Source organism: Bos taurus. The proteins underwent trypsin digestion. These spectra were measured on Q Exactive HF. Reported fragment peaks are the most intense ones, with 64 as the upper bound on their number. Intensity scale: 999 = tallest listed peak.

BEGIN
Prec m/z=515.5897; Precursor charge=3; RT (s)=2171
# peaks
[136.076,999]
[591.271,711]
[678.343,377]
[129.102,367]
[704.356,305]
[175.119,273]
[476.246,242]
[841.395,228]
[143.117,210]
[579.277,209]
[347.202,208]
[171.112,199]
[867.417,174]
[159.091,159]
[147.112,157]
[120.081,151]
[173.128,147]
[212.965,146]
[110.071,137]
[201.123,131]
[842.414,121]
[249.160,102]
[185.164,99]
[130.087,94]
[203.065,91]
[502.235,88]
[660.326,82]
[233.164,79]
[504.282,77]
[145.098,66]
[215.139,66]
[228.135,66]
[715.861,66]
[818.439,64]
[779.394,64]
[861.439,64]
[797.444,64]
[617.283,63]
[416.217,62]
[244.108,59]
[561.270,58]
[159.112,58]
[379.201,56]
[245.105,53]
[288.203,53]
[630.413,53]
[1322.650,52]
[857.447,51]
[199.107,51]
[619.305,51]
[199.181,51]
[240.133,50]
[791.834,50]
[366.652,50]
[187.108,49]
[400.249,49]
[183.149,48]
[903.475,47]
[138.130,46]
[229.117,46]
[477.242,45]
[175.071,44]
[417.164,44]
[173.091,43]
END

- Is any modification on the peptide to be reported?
  Modifications to report: none.

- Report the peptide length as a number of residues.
  Peptide length = 13 residues.

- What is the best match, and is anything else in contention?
  KGETYVYIDEATR (very strong, 99%)

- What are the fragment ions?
  * 175.119 = y1+
* 347.202 = y3+
* 476.246 = y4+
* 591.271 = y5+
* 704.356 = y6+
* 867.417 = y7+
* 416.217 = b4+
* 579.277 = b5+
* 678.343 = b6+
* 561.270 = b5-H2O+
* 660.326 = b6-H2O+
* 145.098 = int AT-CO
* 173.091 = int AT
* 201.123 = int ID-CO
* 229.117 = int ID
* 136.076 = imm(Y)

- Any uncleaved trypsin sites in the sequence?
  1; cleavage was missed after K1.

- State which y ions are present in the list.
  y1, y3, y4, y5, y6 and y7.

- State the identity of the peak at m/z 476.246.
  For m/z 476.246, the assignment is y4+: the last 4 residues (EATR), charge 1+.